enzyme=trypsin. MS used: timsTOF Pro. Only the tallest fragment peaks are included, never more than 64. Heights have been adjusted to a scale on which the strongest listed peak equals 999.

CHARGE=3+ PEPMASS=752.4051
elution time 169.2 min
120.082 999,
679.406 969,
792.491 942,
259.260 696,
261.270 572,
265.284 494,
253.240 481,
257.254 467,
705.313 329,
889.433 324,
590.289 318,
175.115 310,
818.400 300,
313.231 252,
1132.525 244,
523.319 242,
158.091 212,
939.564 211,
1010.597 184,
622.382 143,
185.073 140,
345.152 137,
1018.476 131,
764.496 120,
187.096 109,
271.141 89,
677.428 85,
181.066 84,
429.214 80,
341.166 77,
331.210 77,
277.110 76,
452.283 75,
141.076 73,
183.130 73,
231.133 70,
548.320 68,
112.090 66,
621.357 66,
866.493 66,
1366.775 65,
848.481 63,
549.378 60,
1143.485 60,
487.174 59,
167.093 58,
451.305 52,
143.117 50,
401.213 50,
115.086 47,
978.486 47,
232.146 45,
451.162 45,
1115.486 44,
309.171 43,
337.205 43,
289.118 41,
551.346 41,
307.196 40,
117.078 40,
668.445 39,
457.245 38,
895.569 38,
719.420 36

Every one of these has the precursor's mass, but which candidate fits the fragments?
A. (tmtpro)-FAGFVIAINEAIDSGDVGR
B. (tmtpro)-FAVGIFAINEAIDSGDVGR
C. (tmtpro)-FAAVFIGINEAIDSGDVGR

Choice B, (tmtpro)-FAVGIFAINEAIDSGDVGR. Number of matched b and y ions: 12 for A, 15 for B and 11 for C.

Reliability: 99%
Matched peaks: immonium F 120.082 | y1-NH3 158.091 | y3 331.210 | y4-NH3 429.214 | b1 452.283 | b2 523.319 | y6 590.289 | b3 622.382 | b4 679.406 | y7 705.313 | a5 764.496 | b5 792.491 | y8 818.400 | y9 889.433 | b6 939.564 | b7 1010.597 | y10 1018.476 | y11-NH3 1115.486 | y11 1132.525 | b10 1366.775